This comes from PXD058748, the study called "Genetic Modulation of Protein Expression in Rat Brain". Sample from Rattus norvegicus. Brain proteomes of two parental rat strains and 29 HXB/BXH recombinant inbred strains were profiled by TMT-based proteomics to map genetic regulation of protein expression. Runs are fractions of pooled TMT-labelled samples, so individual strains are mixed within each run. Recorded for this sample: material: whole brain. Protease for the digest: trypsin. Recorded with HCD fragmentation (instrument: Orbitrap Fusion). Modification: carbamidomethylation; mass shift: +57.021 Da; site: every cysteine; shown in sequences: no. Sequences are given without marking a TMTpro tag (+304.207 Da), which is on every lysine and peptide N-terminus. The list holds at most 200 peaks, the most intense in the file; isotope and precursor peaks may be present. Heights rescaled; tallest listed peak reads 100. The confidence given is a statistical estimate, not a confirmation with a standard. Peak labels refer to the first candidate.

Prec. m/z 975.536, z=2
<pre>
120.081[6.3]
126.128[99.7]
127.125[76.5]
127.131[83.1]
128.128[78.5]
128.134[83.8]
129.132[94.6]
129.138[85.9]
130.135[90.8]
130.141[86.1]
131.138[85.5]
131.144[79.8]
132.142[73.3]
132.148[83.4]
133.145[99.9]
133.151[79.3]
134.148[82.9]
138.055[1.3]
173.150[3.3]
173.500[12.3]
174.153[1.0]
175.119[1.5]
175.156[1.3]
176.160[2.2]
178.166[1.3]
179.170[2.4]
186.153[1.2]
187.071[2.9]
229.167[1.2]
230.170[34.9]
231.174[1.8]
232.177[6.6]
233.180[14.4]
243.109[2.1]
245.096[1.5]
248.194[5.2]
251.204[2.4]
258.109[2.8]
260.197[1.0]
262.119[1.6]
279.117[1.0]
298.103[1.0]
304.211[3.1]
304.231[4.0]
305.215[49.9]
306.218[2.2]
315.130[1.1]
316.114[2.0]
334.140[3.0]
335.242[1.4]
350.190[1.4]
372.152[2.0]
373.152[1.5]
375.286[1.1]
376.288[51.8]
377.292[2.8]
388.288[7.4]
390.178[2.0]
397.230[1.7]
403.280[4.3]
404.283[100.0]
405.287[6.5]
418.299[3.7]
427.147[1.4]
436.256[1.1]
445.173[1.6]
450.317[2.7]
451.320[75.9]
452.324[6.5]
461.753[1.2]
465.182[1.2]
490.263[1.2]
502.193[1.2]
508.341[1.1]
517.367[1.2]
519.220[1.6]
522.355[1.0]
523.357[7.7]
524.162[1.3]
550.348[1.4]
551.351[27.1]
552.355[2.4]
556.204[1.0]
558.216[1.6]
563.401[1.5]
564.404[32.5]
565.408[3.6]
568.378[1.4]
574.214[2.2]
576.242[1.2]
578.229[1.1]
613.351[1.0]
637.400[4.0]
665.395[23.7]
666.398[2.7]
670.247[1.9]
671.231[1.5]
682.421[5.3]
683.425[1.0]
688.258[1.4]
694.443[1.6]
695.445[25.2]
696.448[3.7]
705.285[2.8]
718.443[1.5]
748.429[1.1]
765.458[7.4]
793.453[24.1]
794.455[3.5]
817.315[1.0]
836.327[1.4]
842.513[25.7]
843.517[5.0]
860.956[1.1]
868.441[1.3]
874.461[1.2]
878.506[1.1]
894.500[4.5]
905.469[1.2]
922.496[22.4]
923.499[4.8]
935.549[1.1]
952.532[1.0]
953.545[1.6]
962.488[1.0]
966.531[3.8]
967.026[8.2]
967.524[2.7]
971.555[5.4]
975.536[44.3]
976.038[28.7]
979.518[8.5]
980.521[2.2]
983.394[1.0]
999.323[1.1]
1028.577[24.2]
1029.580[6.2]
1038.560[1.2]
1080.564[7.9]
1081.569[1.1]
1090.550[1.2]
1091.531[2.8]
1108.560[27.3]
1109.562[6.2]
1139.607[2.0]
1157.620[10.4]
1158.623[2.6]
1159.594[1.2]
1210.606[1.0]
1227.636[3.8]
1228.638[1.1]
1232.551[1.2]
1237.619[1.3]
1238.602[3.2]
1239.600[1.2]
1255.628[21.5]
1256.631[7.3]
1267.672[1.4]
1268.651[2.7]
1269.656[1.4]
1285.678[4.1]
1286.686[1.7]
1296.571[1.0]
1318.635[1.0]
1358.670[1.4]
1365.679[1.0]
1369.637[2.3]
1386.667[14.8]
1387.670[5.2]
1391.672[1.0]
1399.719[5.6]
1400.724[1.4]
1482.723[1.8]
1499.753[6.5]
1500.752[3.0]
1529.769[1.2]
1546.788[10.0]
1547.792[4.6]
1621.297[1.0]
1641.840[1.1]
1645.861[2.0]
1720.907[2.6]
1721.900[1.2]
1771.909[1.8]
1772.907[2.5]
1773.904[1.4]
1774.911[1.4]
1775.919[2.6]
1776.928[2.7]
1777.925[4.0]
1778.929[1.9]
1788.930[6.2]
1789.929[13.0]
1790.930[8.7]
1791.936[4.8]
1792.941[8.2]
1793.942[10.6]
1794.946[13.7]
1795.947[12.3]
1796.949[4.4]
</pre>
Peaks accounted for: 451.320 [y1] | 564.404 [y2] | 695.445 [y3] | 842.513 [y4] | 971.555 [y5] | 1028.577 [y6] | 1157.620 [y7] | 1285.678 [y8] | 1399.719 [y9] | 1546.788 [y10] | 404.283 [b1] | 551.351 [b2] | 665.395 [b3] | 793.453 [b4] | 922.496 [b5] | 979.518 [b6] | 1108.560 [b7] | 1255.628 [b8] | 1386.667 [b9] | 1499.753 [b10] | 953.545 [y5-18] | 1139.607 [y7-18] | 1267.672 [y8-18] | 1268.651 [y8-17] | 1529.769 [y10-17] | 905.469 [b5-17] | 962.488 [b6-17] | 1090.550 [b7-18] | 1091.531 [b7-17] | 1237.619 [b8-18] | 1238.602 [b8-17] | 1369.637 [b9-17] | 1482.723 [b10-17] | 376.288 [a1] | 523.357 [a2] | 637.400 [a3] | 765.458 [a4] | 894.500 [a5] | 1080.564 [a7] | 1227.636 [a8] | 1358.670 [a9] | 966.531 [precursor-18^2] | 967.026 [precursor-17^2] | 975.536 [precursor^2] | 187.071 [EG internal] | 243.109 [NQ internal] | 258.109 [QE internal] | 262.119 [FN internal] | 279.117 [FM internal] | 298.103 [EGE-18 internal] | 315.130 [QEG internal] | 316.114 [EGE internal] | 334.140 [GEF internal] | 372.152 [NQE internal] | 390.178 [FNQ internal] | 465.182 [GEFM internal] | 519.220 [FNQE internal] | 120.081 [imm F] | 305.215 [cleaved tag] | 126.128 [reporter ion] | 127.125 [reporter ion] | 127.131 [reporter ion] | 128.128 [reporter ion] | 128.134 [reporter ion] | 129.132 [reporter ion] | 129.138 [reporter ion] | 130.135 [reporter ion] | 130.141 [reporter ion] | 131.138 [reporter ion] | 131.144 [reporter ion] | 132.142 [reporter ion] | 132.148 [reporter ion] | 133.145 [reporter ion] | 133.151 [reporter ion] | 134.148 [reporter ion] | 306.218 [cleaved tag 13C] | 377.292 [a1 13C] | 405.287 [b1 13C] | 452.324 [y1 13C] | 552.355 [b2 13C] | 565.408 [y2 13C] | 666.398 [b3 13C] | 696.448 [y3 13C] | 794.455 [b4 13C] | 843.517 [y4 13C] | 923.499 [b5 13C] | 967.524 [precursor-17^2 13C] | 976.038 [precursor^2 13C] | 980.521 [b6 13C] | 1029.580 [y6 13C] | 1081.569 [a7 13C] | 1109.562 [b7 13C] | 1158.623 [y7 13C] | 1228.638 [a8 13C] | 1239.600 [b8-17 13C] | 1256.631 [b8 13C] | 1269.656 [y8-17 13C] | 1286.686 [y8 13C] | 1387.670 [b9 13C] | 1400.724 [y9 13C] | 1500.752 [b10 13C] | 1547.792 [y10 13C]
Candidate peptides:
* VFNQEGEFMLK, probability 99%
Calculated monoisotopic mass: 1949.0578 Da
Explained intensity: 88%
Bond coverage: 10 of 10
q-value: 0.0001
Protein's organism: Rattus norvegicus
Precursor neutral mass: 1949.057 Da
Residues the ladder does not order: none